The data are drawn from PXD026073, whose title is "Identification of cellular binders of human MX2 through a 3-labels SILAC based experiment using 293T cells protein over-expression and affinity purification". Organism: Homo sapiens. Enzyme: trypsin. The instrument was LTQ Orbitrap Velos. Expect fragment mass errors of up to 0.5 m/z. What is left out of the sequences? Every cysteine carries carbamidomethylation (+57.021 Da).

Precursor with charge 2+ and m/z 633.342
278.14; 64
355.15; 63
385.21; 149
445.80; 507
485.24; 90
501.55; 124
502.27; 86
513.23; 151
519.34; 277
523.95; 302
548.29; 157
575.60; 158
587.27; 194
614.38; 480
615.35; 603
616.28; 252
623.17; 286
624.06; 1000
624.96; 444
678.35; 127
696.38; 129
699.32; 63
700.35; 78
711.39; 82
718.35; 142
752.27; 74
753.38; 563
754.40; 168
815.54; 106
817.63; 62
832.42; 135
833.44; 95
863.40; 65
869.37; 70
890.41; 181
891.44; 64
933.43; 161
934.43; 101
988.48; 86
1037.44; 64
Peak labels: y2 +PR[+6.0201] = 278.14, y6 = 696.38, y7 +G = 753.38, y8 +H = 890.41, y8^2+ = 445.80, y9 +F = 1037.44, y9^2+ = 519.34, b4 = 513.23, b9 = 988.48, y6-H2O = 678.35, b6-H2O = 623.17, a4 = 485.24, precursor-H2O^2+ = 624.06, y7 iso1 = 754.40, y8 iso1 = 891.44
Candidate peptides:
1) DLFHGATFVPR[+6.0201], probability 99%
Modified residues: a heavy SILAC label on R11; Chemical formula: C53[13C]6H86N16O15; Intensity explained: 47%; Protein: Large ribosomal subunit protein mL38 (MRPL38, Q96DV4); Position in protein: 160-170; Protein's organism: Homo sapiens; Neutral mass: 1264.669 Da; Order not shown by the fragments: D1-L2, A6-V9, P10-R11